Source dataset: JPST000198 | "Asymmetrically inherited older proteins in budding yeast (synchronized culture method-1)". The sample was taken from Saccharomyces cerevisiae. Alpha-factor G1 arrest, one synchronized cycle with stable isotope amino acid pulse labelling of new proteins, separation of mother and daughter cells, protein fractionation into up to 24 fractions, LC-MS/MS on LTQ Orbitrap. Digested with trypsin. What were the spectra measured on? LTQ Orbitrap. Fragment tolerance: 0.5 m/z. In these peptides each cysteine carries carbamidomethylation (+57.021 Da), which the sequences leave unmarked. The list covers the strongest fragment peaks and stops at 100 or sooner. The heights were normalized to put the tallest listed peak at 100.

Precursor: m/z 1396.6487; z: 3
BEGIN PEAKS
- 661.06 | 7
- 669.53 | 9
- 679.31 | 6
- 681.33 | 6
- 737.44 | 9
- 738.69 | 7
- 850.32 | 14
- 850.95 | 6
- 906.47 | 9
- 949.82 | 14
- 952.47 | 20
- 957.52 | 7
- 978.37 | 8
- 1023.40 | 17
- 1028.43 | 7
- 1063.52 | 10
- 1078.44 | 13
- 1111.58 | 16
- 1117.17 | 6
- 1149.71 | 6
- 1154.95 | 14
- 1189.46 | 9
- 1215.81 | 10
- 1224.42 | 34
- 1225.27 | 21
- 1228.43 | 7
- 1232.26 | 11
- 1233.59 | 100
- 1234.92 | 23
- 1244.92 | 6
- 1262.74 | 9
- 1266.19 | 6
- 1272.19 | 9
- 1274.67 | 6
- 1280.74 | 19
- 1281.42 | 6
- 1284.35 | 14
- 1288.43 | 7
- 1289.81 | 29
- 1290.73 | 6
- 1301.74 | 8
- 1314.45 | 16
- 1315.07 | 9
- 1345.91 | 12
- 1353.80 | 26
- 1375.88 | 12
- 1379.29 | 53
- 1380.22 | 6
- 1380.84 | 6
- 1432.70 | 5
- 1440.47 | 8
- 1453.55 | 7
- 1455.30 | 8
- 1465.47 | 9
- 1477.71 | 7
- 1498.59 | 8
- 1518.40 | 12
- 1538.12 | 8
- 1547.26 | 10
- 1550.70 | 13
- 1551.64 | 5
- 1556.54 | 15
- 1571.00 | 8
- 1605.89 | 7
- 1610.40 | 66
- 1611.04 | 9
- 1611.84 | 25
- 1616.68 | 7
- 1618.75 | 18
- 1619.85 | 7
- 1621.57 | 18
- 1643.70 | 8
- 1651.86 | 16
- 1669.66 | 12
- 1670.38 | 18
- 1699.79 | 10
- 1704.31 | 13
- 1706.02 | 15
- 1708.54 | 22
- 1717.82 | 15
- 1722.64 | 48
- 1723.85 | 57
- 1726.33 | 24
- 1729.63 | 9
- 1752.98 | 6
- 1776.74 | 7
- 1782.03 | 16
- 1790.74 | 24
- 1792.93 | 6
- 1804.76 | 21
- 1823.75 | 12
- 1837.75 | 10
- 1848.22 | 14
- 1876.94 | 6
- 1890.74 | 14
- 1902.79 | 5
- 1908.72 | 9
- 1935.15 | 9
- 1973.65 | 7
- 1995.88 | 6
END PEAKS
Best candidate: DNTGNLSHIPGEWEATPATASTDVLSNETTEVIEDGSTTK (very likely, 90%)
Chemical formula: C175H275N47O72
Calculated monoisotopic mass: 4186.9302 Da
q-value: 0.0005
Protein match: EH domain-containing and endocytosis protein 1 (EDE1, P34216)
Protein positions: 1044-1083
Measured neutral mass: 4186.924 Da
Ion assignments: 737.44 -> y7, 850.32 -> y8, 952.47 -> b9, 1063.52 -> y20^2, 1078.44 -> y10, 1149.71 -> y22^2, 1233.59 -> y24^2, 1284.35 -> y25^2, 1289.81 -> b25^2, 1550.70 -> b14, 1551.64 -> b14 M+1, 1618.75 -> y31^2, 1621.57 -> b15, 1669.66 -> b32^2, 1722.64 -> b16, 1723.85 -> y16, 1726.33 -> b33^2, 1782.03 -> b34-H2O^2, 1790.74 -> b34^2, 1804.76 -> y17-H2O, 1848.22 -> b35^2, 1876.94 -> b36^2, 1890.74 -> b18